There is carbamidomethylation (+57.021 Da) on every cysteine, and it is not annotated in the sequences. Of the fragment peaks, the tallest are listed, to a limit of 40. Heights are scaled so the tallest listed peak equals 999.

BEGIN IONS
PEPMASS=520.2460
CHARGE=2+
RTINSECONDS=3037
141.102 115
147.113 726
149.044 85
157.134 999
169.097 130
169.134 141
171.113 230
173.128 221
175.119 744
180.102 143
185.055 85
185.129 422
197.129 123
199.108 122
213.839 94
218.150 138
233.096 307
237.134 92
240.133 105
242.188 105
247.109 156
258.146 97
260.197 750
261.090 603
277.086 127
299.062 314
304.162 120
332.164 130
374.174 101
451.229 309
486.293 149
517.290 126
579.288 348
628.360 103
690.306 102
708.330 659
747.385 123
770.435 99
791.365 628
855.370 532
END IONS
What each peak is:
- a2, 157.134
- y1, 175.119
- y5, 708.330
- y6-CH4SO, 791.365
- y6, 855.370
- b2, 185.129
- y4, 579.288
- y3, 451.229
- b3, 332.164
- y2, 304.162
Best match: ALM[Oxidation]EQFER, firm, 99%
Modifications: oxidation on M3
Monoisotopic mass: 1038.4804 Da
Intensity explained: 46%
Backbone bonds with an ion: 6 of 7
Protein match: Threonine synthase-like 2 (Thnsl2, Q5M7T9)
Taxon: Rattus norvegicus
Observed mass: 1038.477 Da

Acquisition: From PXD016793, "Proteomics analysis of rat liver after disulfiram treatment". The sample was obtained from Rattus norvegicus. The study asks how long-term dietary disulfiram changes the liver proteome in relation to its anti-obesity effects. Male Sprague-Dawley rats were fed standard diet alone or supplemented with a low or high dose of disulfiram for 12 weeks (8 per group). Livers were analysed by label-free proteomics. Recorded for this sample: strain: Sprague-Dawley; material: liver; treatment: none (standard diet alone); dose: 0 mg/kg body weight; medium: standard diet; time: 12 weeks. Proteolysis was carried out with trypsin. MS2 spectra: HCD, acquired on Q Exactive.